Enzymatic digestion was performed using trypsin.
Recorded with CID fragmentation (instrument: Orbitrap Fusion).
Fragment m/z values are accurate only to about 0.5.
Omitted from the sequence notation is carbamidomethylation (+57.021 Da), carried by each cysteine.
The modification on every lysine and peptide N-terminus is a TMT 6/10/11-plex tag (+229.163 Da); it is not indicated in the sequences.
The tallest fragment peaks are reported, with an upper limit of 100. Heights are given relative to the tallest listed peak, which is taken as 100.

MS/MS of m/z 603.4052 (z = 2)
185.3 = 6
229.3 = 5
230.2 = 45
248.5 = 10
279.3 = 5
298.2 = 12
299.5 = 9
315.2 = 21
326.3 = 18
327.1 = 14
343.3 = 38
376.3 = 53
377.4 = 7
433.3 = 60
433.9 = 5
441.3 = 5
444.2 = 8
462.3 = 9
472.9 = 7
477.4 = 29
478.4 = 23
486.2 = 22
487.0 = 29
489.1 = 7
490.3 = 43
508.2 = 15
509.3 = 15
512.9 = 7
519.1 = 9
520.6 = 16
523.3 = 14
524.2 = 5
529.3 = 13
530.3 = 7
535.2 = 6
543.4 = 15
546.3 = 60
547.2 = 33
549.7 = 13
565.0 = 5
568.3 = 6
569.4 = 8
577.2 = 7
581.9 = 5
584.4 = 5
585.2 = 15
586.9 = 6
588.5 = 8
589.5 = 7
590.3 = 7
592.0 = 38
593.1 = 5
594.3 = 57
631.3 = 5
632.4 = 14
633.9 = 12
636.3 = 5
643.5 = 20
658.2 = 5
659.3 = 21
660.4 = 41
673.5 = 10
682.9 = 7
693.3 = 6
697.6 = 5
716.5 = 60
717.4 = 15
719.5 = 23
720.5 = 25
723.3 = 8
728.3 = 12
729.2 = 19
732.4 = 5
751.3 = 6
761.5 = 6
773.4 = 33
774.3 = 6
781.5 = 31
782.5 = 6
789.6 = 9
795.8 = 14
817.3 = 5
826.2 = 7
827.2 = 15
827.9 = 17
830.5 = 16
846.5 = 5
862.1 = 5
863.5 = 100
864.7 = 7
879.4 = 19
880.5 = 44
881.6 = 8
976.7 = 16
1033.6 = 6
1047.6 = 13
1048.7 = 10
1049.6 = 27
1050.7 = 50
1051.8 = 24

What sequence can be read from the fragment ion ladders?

Converting the precursor at m/z 603.4052 (2+) to neutral mass gives 1204.796 Da.

y-ion ladder, read starting at the C-terminus, from H2O plus a proton (19.018):
y1 376.3: +357.3 = K(+229.16)
y2 433.3: +57.0 = G
y3 546.3: +113.0 = L/I
y4 659.3: +113.0 = L/I
y5 716.5: +57.2 = G
y6 863.5: +147.0 = F
Interval from the last y ion to the full peptide (MH+): 342.3 = L/I with the terminal +229.16

With a proton (1.007) as the starting point, the b ladder from the N-terminus reads:
b1 343.3: +342.3 = L/I with the terminal +229.16
b2 490.3: +147.0 = F
b4 660.4: +170.1 = perhaps A + V, or G + L/I (order unknown)
b5 773.4: +113.0 = L/I
b6 830.5: +57.1 = G
From the last b ion to the whole peptide (MH+, less water): 357.3 = K(+229.16)

Sequence matched: LFGLLGK (theoretical mass 1204.795 Da). Caveat: nothing in these steps tells L from I.

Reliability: very high, 99%
Explained peaks:
315.2: a1
343.3: b1
376.3: y1
377.4: y1 isotope
433.3: y2
462.3: a2
490.3: b2
529.3: b3-H2O or y3-NH3
546.3: y3
594.3: precursor-H2O++
632.4: a4
659.3: y4
660.4: b4
716.5: y5
717.4: y5 isotope
773.4: b5
774.3: b5 isotope
830.5: b6
846.5: y6-NH3
863.5: y6
864.7: y6 isotope